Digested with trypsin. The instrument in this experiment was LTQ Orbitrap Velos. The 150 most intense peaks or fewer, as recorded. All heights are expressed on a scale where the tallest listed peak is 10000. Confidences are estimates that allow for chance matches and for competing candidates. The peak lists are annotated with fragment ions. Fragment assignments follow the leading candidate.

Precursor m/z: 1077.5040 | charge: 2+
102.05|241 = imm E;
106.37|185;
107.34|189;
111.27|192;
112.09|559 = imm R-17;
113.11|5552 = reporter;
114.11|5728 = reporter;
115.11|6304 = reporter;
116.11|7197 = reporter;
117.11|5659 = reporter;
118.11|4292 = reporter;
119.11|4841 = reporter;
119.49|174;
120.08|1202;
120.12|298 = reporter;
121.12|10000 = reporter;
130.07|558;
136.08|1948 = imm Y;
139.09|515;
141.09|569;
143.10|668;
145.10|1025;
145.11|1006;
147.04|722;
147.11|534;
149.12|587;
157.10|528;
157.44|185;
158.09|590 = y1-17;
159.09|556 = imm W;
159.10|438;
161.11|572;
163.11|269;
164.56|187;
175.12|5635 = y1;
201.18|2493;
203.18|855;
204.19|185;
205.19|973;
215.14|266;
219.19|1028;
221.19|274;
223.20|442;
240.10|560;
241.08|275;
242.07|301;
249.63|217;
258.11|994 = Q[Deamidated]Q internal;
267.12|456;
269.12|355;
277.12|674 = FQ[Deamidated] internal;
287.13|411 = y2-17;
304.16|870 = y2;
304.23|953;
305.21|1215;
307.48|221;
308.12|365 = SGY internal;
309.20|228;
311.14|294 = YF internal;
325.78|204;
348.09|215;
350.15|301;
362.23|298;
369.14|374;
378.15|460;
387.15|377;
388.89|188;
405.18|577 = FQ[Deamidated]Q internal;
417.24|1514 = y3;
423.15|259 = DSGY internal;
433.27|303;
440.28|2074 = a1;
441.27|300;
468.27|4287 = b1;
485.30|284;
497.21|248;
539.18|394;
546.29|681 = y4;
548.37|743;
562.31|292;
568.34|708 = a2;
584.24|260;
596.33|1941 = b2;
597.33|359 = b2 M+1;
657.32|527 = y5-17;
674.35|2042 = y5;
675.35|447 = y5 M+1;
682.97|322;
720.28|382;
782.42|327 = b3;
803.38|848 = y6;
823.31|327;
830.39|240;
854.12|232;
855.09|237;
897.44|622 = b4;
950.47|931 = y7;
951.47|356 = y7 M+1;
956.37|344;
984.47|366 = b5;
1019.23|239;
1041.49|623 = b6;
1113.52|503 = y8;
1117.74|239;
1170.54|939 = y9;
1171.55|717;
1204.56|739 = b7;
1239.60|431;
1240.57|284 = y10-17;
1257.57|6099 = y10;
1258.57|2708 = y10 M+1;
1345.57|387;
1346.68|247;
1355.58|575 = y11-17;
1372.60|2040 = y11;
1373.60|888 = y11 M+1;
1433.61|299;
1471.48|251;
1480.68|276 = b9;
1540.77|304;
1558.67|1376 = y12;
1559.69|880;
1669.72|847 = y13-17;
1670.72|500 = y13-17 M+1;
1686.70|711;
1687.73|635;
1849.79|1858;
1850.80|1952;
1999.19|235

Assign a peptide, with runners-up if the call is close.
1. [iTRAQ8plex]-YQWDSGYFQ[Deamidated]QEIER | 99%

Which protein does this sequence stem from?
Photosystem II CP47 reaction center protein (psbB, A0A6B9XNA4), residues 273 to 286.

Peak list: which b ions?
b1, b2, b3, b4, b5, b6, b7 and b9.